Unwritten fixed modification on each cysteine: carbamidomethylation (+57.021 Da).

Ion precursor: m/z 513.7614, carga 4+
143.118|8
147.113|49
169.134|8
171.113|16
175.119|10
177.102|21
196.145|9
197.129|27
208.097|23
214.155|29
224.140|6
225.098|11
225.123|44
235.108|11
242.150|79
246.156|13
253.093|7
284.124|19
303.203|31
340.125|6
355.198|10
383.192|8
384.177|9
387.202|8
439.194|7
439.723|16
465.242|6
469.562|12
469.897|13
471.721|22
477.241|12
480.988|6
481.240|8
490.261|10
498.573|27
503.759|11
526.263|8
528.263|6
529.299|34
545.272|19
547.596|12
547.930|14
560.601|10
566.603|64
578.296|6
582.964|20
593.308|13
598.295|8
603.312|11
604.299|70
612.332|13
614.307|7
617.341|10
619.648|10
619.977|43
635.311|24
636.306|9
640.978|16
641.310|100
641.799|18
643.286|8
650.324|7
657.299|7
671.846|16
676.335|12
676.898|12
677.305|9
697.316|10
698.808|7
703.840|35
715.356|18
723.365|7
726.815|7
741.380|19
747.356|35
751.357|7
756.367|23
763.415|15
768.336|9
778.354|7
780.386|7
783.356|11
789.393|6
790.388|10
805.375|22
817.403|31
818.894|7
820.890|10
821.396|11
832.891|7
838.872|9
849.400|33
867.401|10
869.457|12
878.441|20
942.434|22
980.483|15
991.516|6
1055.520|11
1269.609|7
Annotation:
- 147.113: y1+
- 303.203: y3+
- 529.299: y5+
- 676.335: y6+
- 805.375: y7+
- 942.434: y8+
- 471.721: y8++
- 1055.520: y9+
- 528.263: y9++
- 1269.609: y11+
- 635.311: y11++
- 703.840: y12++
- 469.562: y12+++
- 747.356: y13++
- 498.573: y13+++
- 820.890: y14++
- 547.596: y14+++
- 849.400: y15++
- 566.603: y15+++
- 604.299: y16+++
- 242.150: b2+
- 612.332: y6-CH4SO+
- 741.380: y7-CH4SO+
- 878.441: y8-CH4SO+
- 439.723: y8-CH4SO++
- 991.516: y9-CH4SO+
- 603.312: y11-CH4SO++
- 715.356: y13-CH4SO++
- 817.403: y15-CH4SO++
- 224.140: b2-H2O+
- 225.123: b2-NH3+
- 980.483: b9-NH3+
- 214.155: a2+
- 143.118: int. LG-CO
- 171.113: int. LG
- 225.098: int. SH
- 235.108: int. FS
- 253.093: int. HD
- 284.124: int. PEG
- 340.125: int. SHD
- 383.192: int. PEGV
- 439.194: int. SHDV
- 465.242: int. HDVI
- 469.897: y12+++ isotope
- 547.930: y14+++ isotope
- 821.396: y14++ isotope
Peptide: LQLGFSHDVIHEM[Oxidation]PEGVK, 0.99
Molecular formula: C91H142N24O28S | Monoisotopic mass: 2051.0146 Da | Precursor error: +0.9 ppm | Share of listed intensity explained: 58% | Bond coverage: 13 of 17 | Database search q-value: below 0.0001 | Precursor neutral mass: 2051.016 Da | Order not fixed by the main ion series: L1-Q2, D8-V9, P14-E15, G16-V17

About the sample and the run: Sample: Cupriavidus necator H16. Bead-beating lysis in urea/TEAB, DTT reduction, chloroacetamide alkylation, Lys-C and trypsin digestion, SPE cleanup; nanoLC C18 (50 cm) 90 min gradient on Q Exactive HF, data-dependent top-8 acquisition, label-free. Sample conditions: strain: H16 (DSM 428); genome: GCA_000009285.2; material: whole cells; setting: chemostat steady state; medium: minimal medium, ammonium limitation (fructose carbon source); dilution rate: 0.20 per hour. The protease here was trypsin. The measurements used Q Exactive HF as the mass spectrometer and HCD for fragmentation.